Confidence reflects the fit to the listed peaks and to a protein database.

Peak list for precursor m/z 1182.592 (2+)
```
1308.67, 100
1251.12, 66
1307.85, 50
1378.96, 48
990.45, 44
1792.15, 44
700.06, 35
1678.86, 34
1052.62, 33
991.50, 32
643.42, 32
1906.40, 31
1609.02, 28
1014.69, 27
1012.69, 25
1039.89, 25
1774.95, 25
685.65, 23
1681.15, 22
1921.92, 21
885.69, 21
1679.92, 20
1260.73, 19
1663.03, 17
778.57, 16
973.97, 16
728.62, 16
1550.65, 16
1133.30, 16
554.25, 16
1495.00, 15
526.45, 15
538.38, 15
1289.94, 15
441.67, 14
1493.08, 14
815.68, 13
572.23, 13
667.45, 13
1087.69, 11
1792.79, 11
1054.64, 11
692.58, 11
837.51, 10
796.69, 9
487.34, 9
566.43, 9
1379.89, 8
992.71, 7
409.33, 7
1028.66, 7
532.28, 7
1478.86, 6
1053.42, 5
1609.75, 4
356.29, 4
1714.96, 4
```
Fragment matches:
y8	885.69
y10	1087.69
y12	1307.85
y13	1378.96
y15	1609.02
y18	1906.40
y20(2+)	1052.62
b6	685.65
y7-H2O	796.69
y12-H2O	1289.94
y16-NH3	1663.03
b12-NH3	1260.73
a7	728.62
y13 13C	1379.89
Sequence: M[+15.9949]LPTIIADN[+0.9840]AGYDSADLVAQLR [moderate, 80%]
Precursor neutral mass: 2363.169 Da

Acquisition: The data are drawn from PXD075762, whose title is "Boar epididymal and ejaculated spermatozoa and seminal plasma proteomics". Sample source (organism): Sus scrofa domesticus. The sample: strain: Pietrain; material: epididymal spermatozoa; health: mature fertile; fraction: gel band 15; extract: SDS extraction, SDS-PAGE in-gel tryptic digest. The digesting enzyme was trypsin. Instrument used: LTQ Orbitrap Velos. Fragmentation used: CID. MS2 resolution: low (0.5 m/z tolerance).